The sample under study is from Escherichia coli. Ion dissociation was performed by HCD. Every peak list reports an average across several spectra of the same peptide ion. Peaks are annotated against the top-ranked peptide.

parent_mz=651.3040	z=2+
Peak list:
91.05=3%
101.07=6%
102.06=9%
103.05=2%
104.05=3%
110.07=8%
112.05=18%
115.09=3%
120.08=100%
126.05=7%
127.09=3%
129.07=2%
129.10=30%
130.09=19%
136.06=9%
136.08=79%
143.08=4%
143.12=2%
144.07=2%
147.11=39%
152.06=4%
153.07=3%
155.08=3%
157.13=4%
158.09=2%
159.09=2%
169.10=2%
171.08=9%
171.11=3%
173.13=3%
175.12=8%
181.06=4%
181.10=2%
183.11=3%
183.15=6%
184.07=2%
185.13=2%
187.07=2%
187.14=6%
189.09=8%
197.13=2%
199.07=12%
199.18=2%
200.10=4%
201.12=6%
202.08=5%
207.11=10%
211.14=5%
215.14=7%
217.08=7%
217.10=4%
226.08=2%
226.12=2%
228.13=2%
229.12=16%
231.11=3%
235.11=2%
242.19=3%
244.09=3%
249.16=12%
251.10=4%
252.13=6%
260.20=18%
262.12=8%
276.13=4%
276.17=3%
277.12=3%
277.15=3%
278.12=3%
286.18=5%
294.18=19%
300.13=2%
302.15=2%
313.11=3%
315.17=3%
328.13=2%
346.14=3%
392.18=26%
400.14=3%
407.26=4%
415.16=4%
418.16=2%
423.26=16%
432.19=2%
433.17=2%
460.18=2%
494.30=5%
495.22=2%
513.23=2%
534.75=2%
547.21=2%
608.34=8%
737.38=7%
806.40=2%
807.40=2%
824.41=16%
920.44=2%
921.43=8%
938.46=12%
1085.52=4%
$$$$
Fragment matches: y1 (147.11); y2 (294.18); y3 (407.26); y4 (494.30); y5 (608.34); y6 (737.38); y7 (824.41); y8 (938.46); y9 (1085.52); b2 (217.08); y1-H2O (129.10); y1-NH3 (130.09); y2-H2O (276.17); y2-NH3 (277.15); y7-H2O (806.40); y8-H2O (920.44); y8-NH3 (921.43); y9-NH3++ (534.75); b2-H2O (199.07); b3-H2O (346.14); b4-H2O (460.18); b5-H2O (547.21); a1 (102.06); a2 (189.09); int. NSL (315.17); int. SENS (418.16); imm. F (120.08); y7-H2O isotope (807.40)
Plausible peptides: {"ESFNSENSLFK": "near certain, 99%"}
Theoretical neutral mass: 1300.5935 Da; Intensity explained: 44%